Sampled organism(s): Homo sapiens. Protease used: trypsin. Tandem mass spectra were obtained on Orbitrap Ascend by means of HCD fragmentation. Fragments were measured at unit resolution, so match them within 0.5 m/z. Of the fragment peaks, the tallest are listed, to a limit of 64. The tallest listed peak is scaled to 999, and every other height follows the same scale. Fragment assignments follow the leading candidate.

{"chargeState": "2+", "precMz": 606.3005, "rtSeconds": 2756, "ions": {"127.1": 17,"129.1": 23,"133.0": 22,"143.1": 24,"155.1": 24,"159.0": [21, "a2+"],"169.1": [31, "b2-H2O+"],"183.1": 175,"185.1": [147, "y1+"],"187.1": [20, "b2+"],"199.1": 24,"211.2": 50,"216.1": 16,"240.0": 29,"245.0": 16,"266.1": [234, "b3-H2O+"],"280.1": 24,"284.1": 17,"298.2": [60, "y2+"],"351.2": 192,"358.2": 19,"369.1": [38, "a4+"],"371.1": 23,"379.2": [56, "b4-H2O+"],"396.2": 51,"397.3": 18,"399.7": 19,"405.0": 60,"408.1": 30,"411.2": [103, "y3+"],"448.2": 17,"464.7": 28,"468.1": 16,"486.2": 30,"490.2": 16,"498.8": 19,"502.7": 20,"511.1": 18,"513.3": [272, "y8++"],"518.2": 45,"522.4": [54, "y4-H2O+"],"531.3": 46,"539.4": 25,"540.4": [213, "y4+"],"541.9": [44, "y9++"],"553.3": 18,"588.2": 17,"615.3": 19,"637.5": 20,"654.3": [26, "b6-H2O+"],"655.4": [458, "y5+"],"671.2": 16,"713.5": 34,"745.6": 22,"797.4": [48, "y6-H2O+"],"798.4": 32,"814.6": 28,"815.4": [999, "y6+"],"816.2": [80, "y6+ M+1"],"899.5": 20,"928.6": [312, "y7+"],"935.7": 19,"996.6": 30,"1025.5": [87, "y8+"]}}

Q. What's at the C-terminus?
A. R, that is, arginine.

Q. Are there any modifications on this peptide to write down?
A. The answer is yes: carbamidomethylation on C5 and a heavy SILAC label on R10.

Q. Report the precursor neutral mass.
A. A neutral mass of 1210.586 Da follows from (m/z − 1.00728) × 2.

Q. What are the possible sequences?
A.
1. EGPLC(cam)DELIR(+10) 0.99